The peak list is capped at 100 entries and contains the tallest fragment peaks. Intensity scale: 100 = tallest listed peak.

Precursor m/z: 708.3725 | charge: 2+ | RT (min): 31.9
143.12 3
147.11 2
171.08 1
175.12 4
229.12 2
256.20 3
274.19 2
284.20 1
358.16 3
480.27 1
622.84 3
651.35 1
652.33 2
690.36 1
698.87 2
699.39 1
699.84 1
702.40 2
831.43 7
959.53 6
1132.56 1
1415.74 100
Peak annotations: 175.12 y1, 229.12 b2, 274.19 y2, 358.16 b3, 480.27 y8^2, 702.40 y6, 831.43 y7, 959.53 y8
Suggested sequence: LDEVKEQ(deam)VAEVR - 90%
Modifications: deamidation on Q7 | Theoretical neutral mass: 1414.7304 Da | Precursor mass error: +0.1 ppm | Bond coverage: 7 of 11 | From protein: Apolipoprotein E (APOE, P02649) | Taxon: Homo sapiens | Neutral mass: 1414.730 Da

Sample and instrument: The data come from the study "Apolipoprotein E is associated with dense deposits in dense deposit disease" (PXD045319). Sample from Homo sapiens. Conditions of this sample: material: laser-microdissected glomeruli (FFPE kidney biopsy); clinical group: dense deposit disease. The protease used was trypsin.